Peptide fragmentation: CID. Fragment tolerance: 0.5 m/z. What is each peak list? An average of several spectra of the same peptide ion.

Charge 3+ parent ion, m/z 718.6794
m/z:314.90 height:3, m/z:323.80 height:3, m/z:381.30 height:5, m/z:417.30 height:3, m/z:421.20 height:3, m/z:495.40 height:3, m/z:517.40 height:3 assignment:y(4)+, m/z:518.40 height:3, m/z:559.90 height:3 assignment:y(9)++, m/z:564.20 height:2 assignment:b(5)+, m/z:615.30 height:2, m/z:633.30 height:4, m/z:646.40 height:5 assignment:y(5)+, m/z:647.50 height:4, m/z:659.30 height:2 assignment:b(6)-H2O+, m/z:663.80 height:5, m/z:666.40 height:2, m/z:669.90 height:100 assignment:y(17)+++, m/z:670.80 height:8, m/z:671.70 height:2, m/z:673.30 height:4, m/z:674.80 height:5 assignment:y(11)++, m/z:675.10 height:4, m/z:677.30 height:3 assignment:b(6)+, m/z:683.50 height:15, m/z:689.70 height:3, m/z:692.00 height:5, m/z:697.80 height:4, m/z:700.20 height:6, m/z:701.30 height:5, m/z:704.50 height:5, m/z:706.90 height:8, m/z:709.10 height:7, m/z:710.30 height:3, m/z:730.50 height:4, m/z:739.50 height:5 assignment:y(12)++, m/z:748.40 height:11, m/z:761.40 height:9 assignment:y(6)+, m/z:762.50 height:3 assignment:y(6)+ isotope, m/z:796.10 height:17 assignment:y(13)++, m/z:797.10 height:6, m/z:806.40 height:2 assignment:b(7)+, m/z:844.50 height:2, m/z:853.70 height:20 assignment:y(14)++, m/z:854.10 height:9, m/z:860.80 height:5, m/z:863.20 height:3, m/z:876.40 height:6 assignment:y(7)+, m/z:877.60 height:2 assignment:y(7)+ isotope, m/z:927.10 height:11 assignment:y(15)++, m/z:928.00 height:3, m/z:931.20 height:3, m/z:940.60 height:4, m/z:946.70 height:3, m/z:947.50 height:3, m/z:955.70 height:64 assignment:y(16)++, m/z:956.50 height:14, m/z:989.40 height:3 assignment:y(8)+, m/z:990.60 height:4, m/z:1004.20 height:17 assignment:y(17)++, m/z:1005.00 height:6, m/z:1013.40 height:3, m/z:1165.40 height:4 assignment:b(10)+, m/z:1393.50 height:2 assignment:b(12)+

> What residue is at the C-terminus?
K (lysine).

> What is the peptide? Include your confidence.
1. FPGFDIETEELDDETLRK: high